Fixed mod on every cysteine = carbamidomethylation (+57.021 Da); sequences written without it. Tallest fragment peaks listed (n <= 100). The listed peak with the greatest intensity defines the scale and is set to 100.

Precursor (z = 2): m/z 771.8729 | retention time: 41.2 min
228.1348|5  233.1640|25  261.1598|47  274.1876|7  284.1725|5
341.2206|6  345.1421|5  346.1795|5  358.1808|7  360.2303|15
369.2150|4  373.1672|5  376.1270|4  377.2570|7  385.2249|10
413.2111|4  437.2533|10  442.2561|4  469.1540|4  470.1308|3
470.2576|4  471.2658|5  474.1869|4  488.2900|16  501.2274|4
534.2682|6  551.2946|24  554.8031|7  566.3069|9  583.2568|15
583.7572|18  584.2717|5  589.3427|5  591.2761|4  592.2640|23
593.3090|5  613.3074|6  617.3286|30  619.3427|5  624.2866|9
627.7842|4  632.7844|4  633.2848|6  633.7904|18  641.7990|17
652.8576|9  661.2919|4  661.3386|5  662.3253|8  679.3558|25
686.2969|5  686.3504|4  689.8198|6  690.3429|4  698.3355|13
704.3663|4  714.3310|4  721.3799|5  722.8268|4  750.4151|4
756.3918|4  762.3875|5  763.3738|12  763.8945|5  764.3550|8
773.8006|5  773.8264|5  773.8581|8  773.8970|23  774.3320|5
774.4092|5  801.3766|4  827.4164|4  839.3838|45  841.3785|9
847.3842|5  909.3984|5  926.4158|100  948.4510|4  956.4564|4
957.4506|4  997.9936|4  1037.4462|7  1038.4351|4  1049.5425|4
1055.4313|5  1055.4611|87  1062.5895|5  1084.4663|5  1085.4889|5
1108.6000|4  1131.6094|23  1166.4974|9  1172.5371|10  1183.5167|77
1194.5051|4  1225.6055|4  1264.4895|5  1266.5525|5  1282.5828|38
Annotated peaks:
274.1876,y2+
437.2533,y3+
551.2946,y4+
679.3558,y5+
839.3838,y6+
926.4158,y7+
1055.4611,y8+
1183.5167,y9+
592.2640,y9++
1282.5828,y10+
641.7990,y10++
698.3355,y11++
261.1598,b2+
360.2303,b3+
488.2900,b4+
617.3286,b5+
704.3663,b6+
534.2682,y4-NH3+
662.3253,y5-NH3+
909.3984,y7-NH3+
1037.4462,y8-H2O+
1038.4351,y8-NH3+
1166.4974,y9-NH3+
583.2568,y9-H2O++
583.7572,y9-NH3++
632.7844,y10-H2O++
633.2848,y10-NH3++
689.8198,y11-NH3++
471.2658,b4-NH3+
686.3504,b6-H2O+
233.1640,a2+
763.3738,precursor-NH3++
228.1348,VQ internal
341.2206,LVQ internal
345.1421,QES internal
376.1270,SCQ internal
Shortlist:
1) FLVQESCQNYVR - 99%
Modified residues: only the fixed ones; Formula: C67H103N19O21S; Monoisotopic mass: 1541.7297 Da; Error: +1.0 ppm; Explained intensity: 66%; Cleavages seen: 10 of 11; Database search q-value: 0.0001; Neutral mass: 1541.731 Da; Order taken from the database: V11-R12

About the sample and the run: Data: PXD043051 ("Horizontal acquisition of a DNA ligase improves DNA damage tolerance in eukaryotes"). The sample originates from Adineta vaga. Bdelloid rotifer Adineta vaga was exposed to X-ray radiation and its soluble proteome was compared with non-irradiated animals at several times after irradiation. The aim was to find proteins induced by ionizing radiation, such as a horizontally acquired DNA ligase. For digestion, trypsin was used. Instrument used: timsTOF Pro.